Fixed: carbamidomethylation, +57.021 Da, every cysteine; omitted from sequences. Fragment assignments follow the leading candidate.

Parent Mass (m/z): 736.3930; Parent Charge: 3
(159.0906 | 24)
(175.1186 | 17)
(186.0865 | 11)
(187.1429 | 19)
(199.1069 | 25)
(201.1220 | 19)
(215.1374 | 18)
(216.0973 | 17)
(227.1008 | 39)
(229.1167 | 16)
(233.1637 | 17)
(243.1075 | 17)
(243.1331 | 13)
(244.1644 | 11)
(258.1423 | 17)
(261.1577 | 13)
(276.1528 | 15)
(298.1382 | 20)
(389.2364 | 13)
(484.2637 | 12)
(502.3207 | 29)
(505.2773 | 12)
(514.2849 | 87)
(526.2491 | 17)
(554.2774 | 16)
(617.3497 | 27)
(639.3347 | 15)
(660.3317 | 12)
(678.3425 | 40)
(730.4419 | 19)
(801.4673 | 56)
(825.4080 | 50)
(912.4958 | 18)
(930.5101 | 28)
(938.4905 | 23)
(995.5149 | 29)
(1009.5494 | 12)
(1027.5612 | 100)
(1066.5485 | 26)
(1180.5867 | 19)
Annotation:
1027.5612 → y9
514.2849 → y9++
801.4673 → y7
825.4080 → b7
678.3425 → b6
227.1008 → b2-NH3
995.5149 → b9
502.3207 → y4
930.5101 → y8
617.3497 → y5
1066.5485 → b10
938.4905 → b8
298.1382 → internal PEA
1180.5867 → b11
201.1220 → internal TV
215.1374 → internal LE-CO
912.4958 → y8-H2O
526.2491 → internal PEAID
233.1637 → internal FL-CO
243.1075 → internal GAN
258.1423 → y2-H2O
229.1167 → internal ID
276.1528 → y2
639.3347 → b12++
389.2364 → y3
261.1577 → internal FL
243.1331 → internal LE
660.3317 → b6-H2O
1009.5494 → y9-H2O
505.2773 → y9-H2O++
186.0865 → internal AN
Top candidate: KDFSTVFLGANPEAIDLLEK (confidence 0.99)
Modifications: none
Error: +2.3 ppm
Cleavages seen: 12 of 19
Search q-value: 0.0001
Protein: mitogen-activated protein kinase (TRIADDRAFT_50163, B3RUV0)
Order taken from the database: K1-V6, A14-I15, E19-K20

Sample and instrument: The sample originates from Trichoplax sp. H2. Recorded for this sample: material: whole animals. Protease for the digest: trypsin. Spectra from Q Exactive, fragmentation method HCD.